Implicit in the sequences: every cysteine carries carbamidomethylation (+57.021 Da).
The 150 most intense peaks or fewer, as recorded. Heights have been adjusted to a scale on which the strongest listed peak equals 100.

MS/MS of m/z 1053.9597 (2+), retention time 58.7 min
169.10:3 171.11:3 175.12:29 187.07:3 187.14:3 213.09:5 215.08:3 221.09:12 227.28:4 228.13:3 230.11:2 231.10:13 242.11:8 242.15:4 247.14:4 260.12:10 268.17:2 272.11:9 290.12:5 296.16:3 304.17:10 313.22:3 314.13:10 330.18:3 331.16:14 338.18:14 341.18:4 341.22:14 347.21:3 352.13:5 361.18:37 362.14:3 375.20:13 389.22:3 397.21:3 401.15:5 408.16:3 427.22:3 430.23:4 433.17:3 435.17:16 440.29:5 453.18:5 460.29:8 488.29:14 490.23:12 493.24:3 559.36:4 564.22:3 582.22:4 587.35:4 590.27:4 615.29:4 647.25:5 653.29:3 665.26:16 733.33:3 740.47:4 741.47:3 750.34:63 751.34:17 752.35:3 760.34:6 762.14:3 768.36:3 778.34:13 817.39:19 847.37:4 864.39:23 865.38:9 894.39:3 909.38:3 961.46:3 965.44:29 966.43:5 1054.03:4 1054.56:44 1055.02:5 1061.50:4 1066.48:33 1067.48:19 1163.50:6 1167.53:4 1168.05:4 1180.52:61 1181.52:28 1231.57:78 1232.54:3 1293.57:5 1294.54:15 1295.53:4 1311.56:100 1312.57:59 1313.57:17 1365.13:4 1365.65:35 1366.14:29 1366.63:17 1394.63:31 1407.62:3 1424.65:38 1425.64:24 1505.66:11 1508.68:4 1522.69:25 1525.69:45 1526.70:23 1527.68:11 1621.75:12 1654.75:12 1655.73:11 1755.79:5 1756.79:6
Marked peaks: 175.12 y1, 304.17 y2, 361.18 y3, 490.23 y4, 653.29 y5, 750.34 y6, 864.39 y7, 965.44 y8, 1066.48 y9, 1180.52 y10, 1311.56 y11, 1424.65 y12, 1525.69 y13, 1654.75 y14, 1755.79 y15, 221.09 b2, 352.13 b3, 453.18 b4, 582.22 b5, 733.33 y6-NH3, 847.37 y7-NH3, 1163.50 y10-NH3, 1293.57 y11-H2O, 1294.54 y11-NH3, 1407.62 y12-NH3, 1508.68 y13-NH3, 435.17 b4-H2O, 564.22 b5-H2O, 665.26 b6-H2O, 778.34 b7-H2O, 909.38 b8-H2O, 187.07 int EG, 213.09 int TE-H2O, 231.10 int TE, 272.11 int GMT-H2O, 290.12 int GMT, 362.14 int MTE, 751.34 y6 M+1, 966.43 y8 M+1, 1067.48 y9 M+1, 1181.52 y10 M+1, 1312.57 y11 M+1, 1313.57 y11 M+2, 1526.70 y13 M+1, 1655.73 y14 M+1, 1756.79 y15 M+1
Candidate sequences:
- YGMTETIMNTTNPYEGER [almost certain]
Formula: C88H135N23O33S2
Monoisotopic mass: 2105.9034 Da
Share of listed intensity explained: 58%
Backbone bonds with an ion: 16 of 17
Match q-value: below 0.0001
Protein: Long-chain fatty acid--CoA ligase (MXAN_7148, Q1CWG2)
Position in protein: 314-331
Species: Myxococcus xanthus
Measured neutral mass: 2105.905 Da

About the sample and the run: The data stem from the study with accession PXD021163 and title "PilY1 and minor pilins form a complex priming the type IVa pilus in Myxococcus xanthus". The origin of the sample is Myxococcus xanthus DK 1622. The proteins had been digested by trypsin. Data were collected on Q Exactive.